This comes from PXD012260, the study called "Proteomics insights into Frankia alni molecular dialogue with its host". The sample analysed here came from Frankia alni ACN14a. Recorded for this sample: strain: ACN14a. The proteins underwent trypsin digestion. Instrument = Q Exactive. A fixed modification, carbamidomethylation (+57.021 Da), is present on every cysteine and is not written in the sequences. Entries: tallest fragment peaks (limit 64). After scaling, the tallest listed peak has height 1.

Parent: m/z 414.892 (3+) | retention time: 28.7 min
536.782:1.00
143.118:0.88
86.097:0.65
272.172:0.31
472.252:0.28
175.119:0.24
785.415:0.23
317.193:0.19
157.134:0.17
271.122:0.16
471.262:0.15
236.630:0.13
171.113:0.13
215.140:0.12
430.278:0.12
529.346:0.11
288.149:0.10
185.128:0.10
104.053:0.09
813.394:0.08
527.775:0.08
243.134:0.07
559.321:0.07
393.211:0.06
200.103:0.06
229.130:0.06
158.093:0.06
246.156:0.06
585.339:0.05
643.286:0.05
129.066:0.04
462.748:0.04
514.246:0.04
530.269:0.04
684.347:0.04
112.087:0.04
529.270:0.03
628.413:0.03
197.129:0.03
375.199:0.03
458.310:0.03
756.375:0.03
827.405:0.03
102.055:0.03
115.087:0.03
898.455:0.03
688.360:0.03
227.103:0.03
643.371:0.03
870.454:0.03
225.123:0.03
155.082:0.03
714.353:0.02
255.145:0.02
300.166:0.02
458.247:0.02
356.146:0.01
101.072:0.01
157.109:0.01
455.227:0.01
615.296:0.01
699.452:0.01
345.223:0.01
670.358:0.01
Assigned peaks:
86.097: imm(L/I)
102.055: imm(E)
104.053: imm(M)
112.087: imm(R-NH3)
143.118: a2
157.109: y1-H2O
157.134: internal-IA-CO
158.093: y1-NH3
171.113: b2
175.119: y1
185.128: internal-IA
215.140: internal-EI-CO
225.123: internal-EI-H2O
227.103: internal-PE
229.130: y2-NH3
243.134: internal-EI
246.156: y2
288.149: internal-MR
300.166: y3-NH3
317.193: y3
356.146: internal-PEE
393.211: y7(2+)
430.278: y4
455.227: b8-NH3(2+)
462.748: y8-NH3(2+)
471.262: y8(2+)
514.246: internal-MRPE
527.775: y9-H2O(2+)
536.782: y9(2+)
559.321: y5
670.358: y6-H2O
684.347: b6
688.360: y6
785.415: y7
813.394: b7
Sequence: GLMRPEEIAAR
ID confidence: 99%
Chemical formula: C52H91N17O16S; Theoretical neutral mass: 1241.6550 Da; Matched intensity: 74%; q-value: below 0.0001; Source protein: Small ribosomal subunit protein uS5 (rpsE, Q0RRQ4); Taxon: Frankia alni; Neutral mass: 1241.654 Da; Order taken from the database: G1-L2